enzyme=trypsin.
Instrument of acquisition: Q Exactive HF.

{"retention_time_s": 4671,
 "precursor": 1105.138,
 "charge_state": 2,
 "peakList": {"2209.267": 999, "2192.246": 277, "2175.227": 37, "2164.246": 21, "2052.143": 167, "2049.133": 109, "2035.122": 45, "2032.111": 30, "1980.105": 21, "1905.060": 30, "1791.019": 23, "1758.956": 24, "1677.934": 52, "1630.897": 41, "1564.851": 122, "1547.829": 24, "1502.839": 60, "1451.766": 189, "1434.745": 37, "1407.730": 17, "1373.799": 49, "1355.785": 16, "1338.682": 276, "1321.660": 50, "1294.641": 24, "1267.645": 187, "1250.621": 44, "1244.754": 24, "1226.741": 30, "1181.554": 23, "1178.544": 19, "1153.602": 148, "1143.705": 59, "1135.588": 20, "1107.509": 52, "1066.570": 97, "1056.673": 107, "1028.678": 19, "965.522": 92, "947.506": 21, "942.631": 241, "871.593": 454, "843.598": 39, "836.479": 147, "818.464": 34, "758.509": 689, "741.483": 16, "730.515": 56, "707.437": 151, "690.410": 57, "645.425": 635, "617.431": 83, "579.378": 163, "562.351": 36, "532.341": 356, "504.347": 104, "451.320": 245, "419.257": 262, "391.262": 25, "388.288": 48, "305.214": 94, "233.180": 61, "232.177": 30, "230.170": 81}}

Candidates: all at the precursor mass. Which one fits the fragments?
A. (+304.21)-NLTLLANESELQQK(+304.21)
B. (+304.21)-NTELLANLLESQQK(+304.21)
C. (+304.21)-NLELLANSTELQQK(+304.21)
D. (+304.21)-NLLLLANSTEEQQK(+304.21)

Option D, (+304.21)-NLLLLANSTEEQQK(+304.21).

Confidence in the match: 99%
Annotation:
m/z 451.320: y1
m/z 579.378: y2
m/z 707.437: y3
m/z 836.479: y4
m/z 965.522: y5
m/z 1066.570: y6
m/z 1153.602: y7
m/z 1267.645: y8
m/z 1338.682: y9
m/z 1451.766: y10
m/z 1564.851: y11
m/z 1677.934: y12
m/z 1791.019: y13
m/z 419.257: b1
m/z 532.341: b2
m/z 645.425: b3
m/z 758.509: b4
m/z 871.593: b5
m/z 942.631: b6
m/z 1056.673: b7
m/z 1143.705: b8
m/z 1244.754: b9
m/z 1373.799: b10
m/z 1502.839: b11
m/z 1630.897: b12
m/z 1758.956: b13
m/z 562.351: y2-NH3
m/z 690.410: y3-NH3
m/z 818.464: y4-H2O
m/z 947.506: y5-H2O
m/z 1135.588: y7-H2O
m/z 1250.621: y8-NH3
m/z 1321.660: y9-NH3
m/z 1434.745: y10-NH3
m/z 1547.829: y11-NH3
m/z 741.483: b4-NH3
m/z 1226.741: b9-H2O
m/z 1355.785: b10-H2O
m/z 391.262: a1
m/z 504.347: a2
m/z 617.431: a3
m/z 730.515: a4
m/z 843.598: a5
m/z 1028.678: a7
m/z 2209.267: precursor
m/z 305.214: intact tag